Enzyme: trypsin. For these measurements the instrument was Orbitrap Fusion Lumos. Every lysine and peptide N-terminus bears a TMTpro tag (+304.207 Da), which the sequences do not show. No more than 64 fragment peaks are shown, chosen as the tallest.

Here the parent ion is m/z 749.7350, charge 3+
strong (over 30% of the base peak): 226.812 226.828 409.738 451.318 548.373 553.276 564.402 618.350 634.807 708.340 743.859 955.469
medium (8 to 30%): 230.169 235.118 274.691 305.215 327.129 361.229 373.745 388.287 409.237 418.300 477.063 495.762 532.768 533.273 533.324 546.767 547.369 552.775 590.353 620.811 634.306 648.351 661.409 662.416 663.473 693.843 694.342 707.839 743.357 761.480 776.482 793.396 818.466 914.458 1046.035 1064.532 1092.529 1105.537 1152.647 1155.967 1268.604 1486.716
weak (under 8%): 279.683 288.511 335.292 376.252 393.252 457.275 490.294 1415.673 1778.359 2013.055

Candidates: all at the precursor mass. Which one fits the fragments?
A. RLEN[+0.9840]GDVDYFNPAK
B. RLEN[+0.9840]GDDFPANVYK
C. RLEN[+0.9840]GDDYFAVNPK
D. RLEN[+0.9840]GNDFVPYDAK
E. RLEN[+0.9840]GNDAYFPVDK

The answer is C. Compare the matched b and y ions: 4 for A, 6 for B, 18 for C, 4 for D and 5 for E.

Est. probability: 0.98
Peak assignments: 451.318 is y1 +K, 548.373 is y2 +P, 274.691 is y2(2+), 662.416 is y3 +N, 761.480 is y4 +V, 490.294 is y6(2+) +FA, 818.466 is b4, 409.738 is b4(2+), 495.762 is b6(2+) +GD, 1105.537 is b7 +D, 553.276 is b7(2+), 1268.604 is b8 +Y, 634.807 is b8(2+), 1415.673 is b9 +F, 708.340 is b9(2+), 1486.716 is b10 +A, 743.859 is b10(2+), 793.396 is b11(2+) +V, 305.215 is cleaved tag